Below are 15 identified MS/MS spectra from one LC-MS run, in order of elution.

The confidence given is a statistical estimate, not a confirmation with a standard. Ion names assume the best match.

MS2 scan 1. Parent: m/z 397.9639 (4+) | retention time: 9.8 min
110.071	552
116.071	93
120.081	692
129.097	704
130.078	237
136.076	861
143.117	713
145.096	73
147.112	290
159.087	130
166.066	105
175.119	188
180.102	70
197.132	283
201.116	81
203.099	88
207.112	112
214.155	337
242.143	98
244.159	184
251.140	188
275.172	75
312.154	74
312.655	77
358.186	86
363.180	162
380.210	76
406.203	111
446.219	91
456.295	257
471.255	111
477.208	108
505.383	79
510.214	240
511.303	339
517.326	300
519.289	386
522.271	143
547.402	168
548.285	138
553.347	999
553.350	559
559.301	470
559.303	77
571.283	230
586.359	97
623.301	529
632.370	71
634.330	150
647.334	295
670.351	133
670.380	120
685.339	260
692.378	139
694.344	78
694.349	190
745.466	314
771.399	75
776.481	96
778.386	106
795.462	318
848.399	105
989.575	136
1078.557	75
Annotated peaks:
ion	m/z
y(1) +K	147.112
y(5)	571.283
y(6) +V	670.351
y(7) +T	771.399
b(4)	471.255
imm. H	110.071
imm. Y	136.076
Suggested sequence: KNDIYIATVSEAHK [0.90]
PTMs: none
Chemical formula: C70H113N19O23
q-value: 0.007
Precursor neutral mass: 1587.826 Da

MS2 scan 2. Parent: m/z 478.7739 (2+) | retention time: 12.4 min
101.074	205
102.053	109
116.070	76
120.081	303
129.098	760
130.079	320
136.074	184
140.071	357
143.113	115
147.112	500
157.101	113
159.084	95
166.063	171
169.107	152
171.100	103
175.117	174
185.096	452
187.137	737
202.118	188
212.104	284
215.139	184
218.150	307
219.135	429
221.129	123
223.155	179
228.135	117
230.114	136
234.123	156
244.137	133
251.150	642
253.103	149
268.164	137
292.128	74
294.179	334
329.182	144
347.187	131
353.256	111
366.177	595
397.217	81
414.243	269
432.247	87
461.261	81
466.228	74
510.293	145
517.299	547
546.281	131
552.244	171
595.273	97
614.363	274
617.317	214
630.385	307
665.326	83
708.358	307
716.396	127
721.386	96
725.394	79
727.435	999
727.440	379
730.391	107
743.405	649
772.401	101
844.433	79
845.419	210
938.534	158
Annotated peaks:
ion	m/z
y(1) +K	147.112
y(2) +A	218.150
y(5) +GIE	517.299
y(6) +L	630.385
y(7) +P	727.435
b(2) +QT	230.114
y(3)-H2O	329.182
b(2)-H2O	212.104
b(7)-H2O	721.386
a(2)	202.118
internal PLG	268.164
internal PLGIE	510.293
Suggested sequence: QTPLGIEAK [0.99]
PTMs: none
Chemical formula: C42H73N11O14
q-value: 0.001
Precursor neutral mass: 955.533 Da

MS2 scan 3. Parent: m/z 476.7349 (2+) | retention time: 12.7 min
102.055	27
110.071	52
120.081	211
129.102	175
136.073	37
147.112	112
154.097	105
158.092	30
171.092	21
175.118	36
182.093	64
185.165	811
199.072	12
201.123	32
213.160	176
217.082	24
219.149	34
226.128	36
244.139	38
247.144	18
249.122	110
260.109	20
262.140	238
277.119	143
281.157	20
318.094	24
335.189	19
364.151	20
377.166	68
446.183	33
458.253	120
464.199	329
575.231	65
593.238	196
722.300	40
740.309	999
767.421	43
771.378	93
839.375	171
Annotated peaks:
ion	m/z
y(1) +K	147.112
y(2) +D	262.140
y(3) +D	377.166
y(4) +S	464.199
y(5) +E	593.238
y(6) +F	740.309
y(7) +V	839.375
b(2) +LV	213.160
y(1)-H2O	129.102
y(4)-H2O	446.183
y(5)-H2O	575.231
y(6)-H2O	722.300
a(2)	185.165
internal ES-H2O	199.072
internal ES	217.082
internal VF-CO	219.149
internal VF	247.144
internal FE-CO	249.122
internal FE	277.119
internal SDD	318.094
internal FES	364.151
imm. E	102.055
imm. F	120.081
Suggested sequence: LVFESDDK [0.99]
PTMs: none
Chemical formula: C42H65N9O16
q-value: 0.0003
Precursor neutral mass: 951.455 Da

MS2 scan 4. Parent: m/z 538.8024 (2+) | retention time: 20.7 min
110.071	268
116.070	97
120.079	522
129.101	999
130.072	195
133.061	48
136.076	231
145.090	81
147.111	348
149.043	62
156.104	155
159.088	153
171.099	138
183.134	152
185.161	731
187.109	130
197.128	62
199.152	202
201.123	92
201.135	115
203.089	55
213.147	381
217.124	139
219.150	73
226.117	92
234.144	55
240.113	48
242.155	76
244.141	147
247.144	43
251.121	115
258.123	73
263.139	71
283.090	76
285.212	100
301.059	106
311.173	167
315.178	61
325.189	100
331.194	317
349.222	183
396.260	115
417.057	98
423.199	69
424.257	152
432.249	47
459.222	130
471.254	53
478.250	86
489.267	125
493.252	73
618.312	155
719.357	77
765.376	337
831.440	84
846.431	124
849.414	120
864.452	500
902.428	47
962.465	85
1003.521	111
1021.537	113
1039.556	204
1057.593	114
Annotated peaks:
ion	m/z
y(1) +K	147.111
y(2) +S	234.144
y(3) +P	331.194
y(4) +T	432.249
y(5) +G	489.267
y(6) +E	618.312
y(7) +F	765.376
y(8) +V	864.452
y(1)-H2O	129.101
y(5)-H2O	471.254
y(8)-H2O	846.431
a(2)	185.161
imm. F	120.079
Suggested sequence: VIVFEGTPSK [0.99]
PTMs: none
Chemical formula: C50H81N11O15
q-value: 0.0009
Precursor neutral mass: 1075.590 Da

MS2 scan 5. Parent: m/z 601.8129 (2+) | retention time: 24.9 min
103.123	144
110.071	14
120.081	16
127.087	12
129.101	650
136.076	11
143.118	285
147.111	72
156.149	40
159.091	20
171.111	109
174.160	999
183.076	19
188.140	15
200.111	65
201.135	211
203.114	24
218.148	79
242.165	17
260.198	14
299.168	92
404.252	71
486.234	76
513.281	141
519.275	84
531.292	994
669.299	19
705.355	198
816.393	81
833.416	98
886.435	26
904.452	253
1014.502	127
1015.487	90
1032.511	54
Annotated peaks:
ion	m/z
y(1) +K	147.111
y(2) +A	218.148
y(4) +SV	404.252
y(5) +D	519.275
y(6) +W	705.355
y(7) +Q	833.416
y(8) +A	904.452
y(9) +Q	1032.511
b(2) +GL	171.111
b(3) +Q	299.168
y(1)-H2O	129.101
y(7)-NH3	816.393
y(8)-H2O	886.435
y(9)-H2O	1014.502
y(9)-NH3	1015.487
a(2)	143.118
imm. W	159.091
Suggested sequence: GLQAQWDSVAK [0.99]
PTMs: none
Chemical formula: C53H83N15O17
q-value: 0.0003
Precursor neutral mass: 1201.611 Da

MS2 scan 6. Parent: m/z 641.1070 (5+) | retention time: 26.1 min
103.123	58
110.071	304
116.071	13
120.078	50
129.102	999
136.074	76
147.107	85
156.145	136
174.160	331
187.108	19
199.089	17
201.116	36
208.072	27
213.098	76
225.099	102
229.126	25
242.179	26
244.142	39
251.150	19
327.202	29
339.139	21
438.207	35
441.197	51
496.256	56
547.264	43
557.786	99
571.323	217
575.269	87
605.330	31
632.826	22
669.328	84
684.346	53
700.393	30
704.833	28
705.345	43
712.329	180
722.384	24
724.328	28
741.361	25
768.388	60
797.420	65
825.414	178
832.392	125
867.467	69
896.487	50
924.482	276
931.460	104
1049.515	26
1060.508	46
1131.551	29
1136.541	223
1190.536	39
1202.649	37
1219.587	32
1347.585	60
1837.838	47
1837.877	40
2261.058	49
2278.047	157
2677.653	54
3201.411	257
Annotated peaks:
ion	m/z
y(5)	669.328
y(6) +Y	832.392
y(7) +V	931.460
y(8) +E	1060.508
y(11)(2+) +PNH	704.833
y(15)	1837.838
y(19)	2278.047
b(2) +SH	225.099
b(3) +N	339.139
b(4) +V	438.207
b(5) +H	575.269
b(6) +H	712.329
b(7) +L	825.414
b(8) +V	924.482
y(1)-H2O	129.102
y(5)-CH4SO	605.330
y(7)-CH4SO	867.467
a(7)	797.420
a(8)	896.487
internal PDLD	441.197
imm. H	110.071
imm. F	120.078
imm. Y	136.074
Suggested sequence: SHNVHHLVPDLDGDKEPNHEVYFDM(+15.99)IK [0.99]
PTMs: oxidation on M25
Chemical formula: C141H209N39O45S
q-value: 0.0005
Precursor neutral mass: 3200.499 Da

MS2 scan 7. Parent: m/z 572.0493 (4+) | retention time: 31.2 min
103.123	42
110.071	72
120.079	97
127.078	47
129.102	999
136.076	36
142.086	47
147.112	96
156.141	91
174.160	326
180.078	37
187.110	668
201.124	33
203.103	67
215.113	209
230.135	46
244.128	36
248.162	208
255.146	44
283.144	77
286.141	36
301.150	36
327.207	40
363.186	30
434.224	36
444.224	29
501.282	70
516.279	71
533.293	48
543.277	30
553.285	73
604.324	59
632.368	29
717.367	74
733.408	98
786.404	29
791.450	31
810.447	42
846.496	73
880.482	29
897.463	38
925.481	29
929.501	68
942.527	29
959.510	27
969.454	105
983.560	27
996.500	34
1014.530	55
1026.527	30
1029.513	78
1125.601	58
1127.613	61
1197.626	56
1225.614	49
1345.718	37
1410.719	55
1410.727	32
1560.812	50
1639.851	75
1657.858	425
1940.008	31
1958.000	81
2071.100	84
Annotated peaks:
ion	m/z
y(1) +K	147.112
y(2) +T	248.162
y(3) +D	363.186
y(4) +A	434.224
y(5) +V	533.293
y(6) +V	632.368
y(7) +T	733.408
y(8) +L	846.496
y(9) +H	983.560
y(11) +GS	1127.613
y(13) +FA	1345.718
y(15) +TN	1560.812
y(16) +P	1657.858
y(16)(3+)	553.285
y(19) +DGK	1958.000
y(20) +I	2071.100
y(1)-H2O	129.102
y(16)-H2O	1639.851
y(19)-H2O	1940.008
a(2)	187.110
internal TV	201.124
internal IDG	286.141
internal DGK	301.150
imm. H	110.071
imm. F	120.079
Suggested sequence: DVIDGKPTNFAGSHLTVVADTK [0.99]
PTMs: none
Chemical formula: C100H161N27O34
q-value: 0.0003
Precursor neutral mass: 2284.168 Da

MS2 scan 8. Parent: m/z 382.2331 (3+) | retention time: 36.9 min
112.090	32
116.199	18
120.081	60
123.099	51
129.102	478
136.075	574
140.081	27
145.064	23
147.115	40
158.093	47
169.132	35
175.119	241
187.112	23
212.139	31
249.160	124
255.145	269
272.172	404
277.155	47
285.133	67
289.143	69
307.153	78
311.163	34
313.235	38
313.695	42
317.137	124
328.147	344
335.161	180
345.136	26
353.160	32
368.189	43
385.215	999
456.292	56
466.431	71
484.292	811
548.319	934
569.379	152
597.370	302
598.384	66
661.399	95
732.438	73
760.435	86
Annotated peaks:
ion	m/z
y(1) +R	175.119
y(2) +P	272.172
y(4) +YL	548.319
y(5) +L	661.399
b(3) +RID	385.215
b(4) +V	484.292
b(5) +L	597.370
b(6) +Y	760.435
y(1)-NH3	158.093
y(2)-NH3	255.145
b(3)-NH3	368.189
a(4)	456.292
a(5)	569.379
a(6)	732.438
internal LY-CO	249.160
internal LY	277.155
imm. Y	136.075
Suggested sequence: RIDVLYLPR [0.99]
PTMs: none
Chemical formula: C53H89N15O13
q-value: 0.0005
Precursor neutral mass: 1143.677 Da

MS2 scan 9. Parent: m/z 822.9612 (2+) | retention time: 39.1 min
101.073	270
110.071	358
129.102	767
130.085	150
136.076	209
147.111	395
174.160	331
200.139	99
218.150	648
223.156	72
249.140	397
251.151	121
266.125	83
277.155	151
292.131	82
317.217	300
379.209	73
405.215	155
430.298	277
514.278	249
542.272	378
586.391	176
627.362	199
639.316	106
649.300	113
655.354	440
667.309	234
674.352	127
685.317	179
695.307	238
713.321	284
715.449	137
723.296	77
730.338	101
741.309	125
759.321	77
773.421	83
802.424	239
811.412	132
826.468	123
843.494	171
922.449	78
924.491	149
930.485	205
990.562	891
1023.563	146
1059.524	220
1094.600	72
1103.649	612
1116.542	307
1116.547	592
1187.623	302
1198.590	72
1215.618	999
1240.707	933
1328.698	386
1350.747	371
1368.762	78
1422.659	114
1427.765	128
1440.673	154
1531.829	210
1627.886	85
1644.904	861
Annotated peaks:
ion	m/z
y(1) +K	147.111
y(2) +A	218.150
y(3) +V	317.217
y(4) +L	430.298
y(6) +GV	586.391
y(8) +QE	843.494
y(9) +F	990.562
y(10) +L	1103.649
y(11) +H	1240.707
y(12) +Q	1368.762
y(13) +Y	1531.829
b(2) +IY	277.155
b(3) +Q	405.215
b(4) +H	542.272
b(5) +L	655.354
b(6) +F	802.424
b(7) +Q	930.485
b(8) +E	1059.524
b(9) +G	1116.547
b(10) +V	1215.618
b(11) +L	1328.698
b(12) +V	1427.765
y(1)-H2O	129.102
y(1)-NH3	130.085
y(2)-H2O	200.139
y(8)-NH3	826.468
y(12)-H2O	1350.747
b(10)-NH3	1198.590
a(4)	514.278
a(5)	627.362
a(10)	1187.623
parent	1644.904
internal HL-CO	223.156
internal HL	251.151
internal QH	266.125
internal YQ	292.131
internal QHL	379.209
imm. H	110.071
imm. Y	136.076
Suggested sequence: IYQHLFQEGVLVAK [0.99]
PTMs: none
Chemical formula: C78H121N19O20
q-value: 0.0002
Precursor neutral mass: 1643.908 Da

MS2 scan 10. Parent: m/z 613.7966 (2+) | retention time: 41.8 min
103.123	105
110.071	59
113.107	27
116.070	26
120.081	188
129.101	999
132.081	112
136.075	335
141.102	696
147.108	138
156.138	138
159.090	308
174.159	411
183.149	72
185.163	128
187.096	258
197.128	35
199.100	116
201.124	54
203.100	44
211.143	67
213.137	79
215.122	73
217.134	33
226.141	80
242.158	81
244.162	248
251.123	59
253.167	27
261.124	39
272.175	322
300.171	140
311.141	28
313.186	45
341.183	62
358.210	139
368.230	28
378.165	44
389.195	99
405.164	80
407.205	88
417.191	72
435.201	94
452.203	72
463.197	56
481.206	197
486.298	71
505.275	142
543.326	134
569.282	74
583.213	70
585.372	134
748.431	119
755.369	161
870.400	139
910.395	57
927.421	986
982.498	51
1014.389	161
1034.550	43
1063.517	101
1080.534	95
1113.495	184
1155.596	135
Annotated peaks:
ion	m/z
y(2) +PK	244.162
y(3) +N	358.210
y(4) +F	505.275
y(6) +SY	755.369
y(7) +D	870.400
y(8) +G	927.421
y(9) +W	1113.495
b(2) +LW	300.171
y(1)-H2O	129.101
y(3)-NH3	341.183
y(8)-NH3	910.395
a(2)	272.175
imm. F	120.081
imm. Y	136.075
imm. W	159.090
Suggested sequence: LWGDSYFNPK [0.99]
PTMs: none
Chemical formula: C59H79N13O16
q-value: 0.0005
Precursor neutral mass: 1225.579 Da

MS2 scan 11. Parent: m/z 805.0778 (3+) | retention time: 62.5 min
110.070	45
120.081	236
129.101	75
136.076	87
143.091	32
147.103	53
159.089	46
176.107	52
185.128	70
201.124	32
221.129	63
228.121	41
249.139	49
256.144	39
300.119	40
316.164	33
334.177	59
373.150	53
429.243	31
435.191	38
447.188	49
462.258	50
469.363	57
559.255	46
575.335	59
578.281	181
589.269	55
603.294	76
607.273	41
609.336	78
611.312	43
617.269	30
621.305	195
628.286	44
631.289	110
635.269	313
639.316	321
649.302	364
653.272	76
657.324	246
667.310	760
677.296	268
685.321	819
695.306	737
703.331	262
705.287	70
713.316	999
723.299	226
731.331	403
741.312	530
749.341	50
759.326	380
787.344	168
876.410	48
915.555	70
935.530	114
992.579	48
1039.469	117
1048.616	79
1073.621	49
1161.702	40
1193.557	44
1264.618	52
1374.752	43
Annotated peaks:
ion	m/z
y(4)	462.258
y(5) +I	575.335
y(8) +LNL	915.555
y(10) +SA	1073.621
y(13) +PGF	1374.752
b(8)	876.410
b(9) +Y	1039.469
b(11) +PG	1193.557
y(1)-H2O	129.101
a(2)	221.129
imm. H	110.070
imm. F	120.081
imm. Y	136.076
Suggested sequence: FTGGQTHFYPGFSALNLIDVTK [0.90]
PTMs: none
Chemical formula: C113H165N27O32
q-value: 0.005
Precursor neutral mass: 2412.212 Da
Likely co-fragmented peptide: VFSILLGGVIPDHLK, 2+, precursor 804.48. Ions: b(3) 334.177, y(5) 609.336, y(9) 935.530, y(10) 1048.616, y(11) 1161.702

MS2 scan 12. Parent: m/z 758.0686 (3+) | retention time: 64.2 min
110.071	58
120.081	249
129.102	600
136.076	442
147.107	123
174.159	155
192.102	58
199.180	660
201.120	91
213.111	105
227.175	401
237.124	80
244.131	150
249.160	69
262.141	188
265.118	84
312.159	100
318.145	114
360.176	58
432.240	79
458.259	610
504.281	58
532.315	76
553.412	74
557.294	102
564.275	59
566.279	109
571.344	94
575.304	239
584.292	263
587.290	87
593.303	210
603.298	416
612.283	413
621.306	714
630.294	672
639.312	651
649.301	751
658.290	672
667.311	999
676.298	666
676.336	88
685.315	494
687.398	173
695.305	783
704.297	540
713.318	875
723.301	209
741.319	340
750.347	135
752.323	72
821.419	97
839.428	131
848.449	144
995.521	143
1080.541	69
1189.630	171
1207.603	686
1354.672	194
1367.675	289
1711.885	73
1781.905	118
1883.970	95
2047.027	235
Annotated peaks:
ion	m/z
y(2) +DK	262.141
y(4) +PV	458.259
y(5) +L	571.344
y(7) +YN	848.449
y(8) +F	995.521
y(10) +PD	1207.603
y(11) +F	1354.672
y(15)	1781.905
b(2) +IL	227.175
y(1)-H2O	129.102
y(2)-H2O	244.131
a(2)	199.180
internal LDKF	504.281
internal PDFYNL	750.347
imm. F	120.081
imm. Y	136.076
Suggested sequence: ILYTALDKFPDFYNLPVDK [0.99]
PTMs: none
Chemical formula: C110H162N22O30
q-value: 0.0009
Precursor neutral mass: 2271.184 Da

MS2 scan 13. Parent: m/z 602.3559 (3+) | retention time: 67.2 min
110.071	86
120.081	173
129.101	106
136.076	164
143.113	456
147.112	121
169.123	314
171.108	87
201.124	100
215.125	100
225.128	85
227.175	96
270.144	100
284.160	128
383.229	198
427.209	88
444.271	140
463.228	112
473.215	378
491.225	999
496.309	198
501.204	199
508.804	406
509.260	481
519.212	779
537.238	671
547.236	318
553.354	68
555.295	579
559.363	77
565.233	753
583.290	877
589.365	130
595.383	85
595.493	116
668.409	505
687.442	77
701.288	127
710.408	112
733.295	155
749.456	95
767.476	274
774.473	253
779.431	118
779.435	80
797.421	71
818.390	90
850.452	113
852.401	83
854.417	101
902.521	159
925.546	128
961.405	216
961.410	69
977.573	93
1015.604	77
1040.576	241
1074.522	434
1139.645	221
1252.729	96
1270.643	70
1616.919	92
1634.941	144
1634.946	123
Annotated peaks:
ion	m/z
y(1) +K	147.112
y(6)	668.409
y(7) +V	767.476
y(9) +SA	925.546
y(10) +D	1040.576
y(11) +V	1139.645
y(12) +I	1252.729
y(16)	1634.946
y(1)-H2O	129.101
y(16)-H2O	1616.919
imm. H	110.071
Suggested sequence: GIPATLIVDSAVGTIIHK [0.90]
PTMs: none
Chemical formula: C82H141N21O24
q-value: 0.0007
Precursor neutral mass: 1804.046 Da

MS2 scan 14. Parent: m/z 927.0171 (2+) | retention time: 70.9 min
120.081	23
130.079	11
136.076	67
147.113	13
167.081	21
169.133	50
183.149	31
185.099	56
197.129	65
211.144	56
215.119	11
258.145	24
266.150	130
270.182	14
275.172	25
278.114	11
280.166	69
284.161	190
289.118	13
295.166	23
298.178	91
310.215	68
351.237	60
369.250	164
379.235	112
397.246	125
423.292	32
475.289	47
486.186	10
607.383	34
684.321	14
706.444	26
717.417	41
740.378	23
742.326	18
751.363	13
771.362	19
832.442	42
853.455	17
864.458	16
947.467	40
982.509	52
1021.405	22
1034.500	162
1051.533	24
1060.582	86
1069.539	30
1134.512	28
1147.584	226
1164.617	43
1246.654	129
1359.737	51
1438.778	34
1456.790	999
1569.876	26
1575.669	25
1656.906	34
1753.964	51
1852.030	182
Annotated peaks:
ion	m/z
y(1) +K	147.113
y(2) +Q	275.172
y(4) +SI	475.289
y(6) +LE	717.417
y(7) +D	832.442
y(8) +D	947.467
y(9) +S	1034.500
y(10) +L	1147.584
y(11) +V	1246.654
y(12) +L	1359.737
y(13) +P	1456.790
y(14) +I	1569.876
y(15) +S	1656.906
y(16) +P	1753.964
b(2) +VP	197.129
b(3) +S	284.161
b(4) +I	397.246
b(6) +PL	607.383
b(7) +V	706.444
y(2)-NH3	258.145
y(13)-H2O	1438.778
b(3)-H2O	266.150
b(4)-H2O	379.235
a(2)	169.133
a(4)	369.250
internal IP-CO	183.149
internal IP	211.144
internal PSI-H2O	280.166
internal PSI	298.178
internal PLV	310.215
Suggested sequence: VPSIPLVLSDDLESIQK [0.99]
PTMs: none
Chemical formula: C83H141N19O28
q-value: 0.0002
Precursor neutral mass: 1852.020 Da

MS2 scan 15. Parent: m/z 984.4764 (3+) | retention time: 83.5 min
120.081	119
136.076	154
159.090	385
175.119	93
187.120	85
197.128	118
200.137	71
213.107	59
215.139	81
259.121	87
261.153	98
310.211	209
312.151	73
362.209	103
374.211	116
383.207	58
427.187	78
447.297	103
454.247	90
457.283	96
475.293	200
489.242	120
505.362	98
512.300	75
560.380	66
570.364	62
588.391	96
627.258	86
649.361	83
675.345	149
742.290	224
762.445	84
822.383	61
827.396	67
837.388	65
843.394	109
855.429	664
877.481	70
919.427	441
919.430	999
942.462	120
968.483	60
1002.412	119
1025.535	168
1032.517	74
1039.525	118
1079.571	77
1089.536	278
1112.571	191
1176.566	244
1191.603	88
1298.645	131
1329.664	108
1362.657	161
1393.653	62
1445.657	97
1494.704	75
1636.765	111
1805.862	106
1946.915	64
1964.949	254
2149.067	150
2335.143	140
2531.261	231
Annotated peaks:
ion	m/z
y(1) +R	175.119
y(3) +QA	374.211
y(4) +D	489.242
y(6) +SV	675.345
y(7) +M(+15.99)	822.383
y(8) +P	919.430
y(9) +L	1032.517
y(10) +G	1089.536
y(11) +S	1176.566
y(12) +W	1362.657
b(2) +LT	215.139
b(4) +LF	475.293
b(12)	1329.664
y(8)-CH4SO	855.429
y(10)-CH4SO	1025.535
y(12)-CH4SO	1298.645
b(2)-H2O	197.128
b(3)-H2O	310.211
b(4)-H2O	457.283
b(5)-H2O	570.364
a(4)	447.297
internal TLF	362.209
imm. F	120.081
imm. W	159.090
Suggested sequence: LTLFLPDVDAEDIM(+15.99)WSGLPM(+15.99)SVDQAR [0.99]
PTMs: oxidation on M14 and oxidation on M20
Chemical formula: C130H203N31O43S2
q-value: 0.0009
Precursor neutral mass: 2950.407 Da
Likely co-fragmented peptide: VQDWTNVVVAYEPVWAIGTGLAATSDDAQDIHHSIR, 4+, precursor 984.49. Ions: b(10) 1112.571, y(12) 1393.653, y(13) 1494.704, y(15) 1636.765, y(19) 1964.949, y(21) 2149.067, y(22) 2335.143, y(24) 2531.261

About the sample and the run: Enzyme used for proteolysis: trypsin.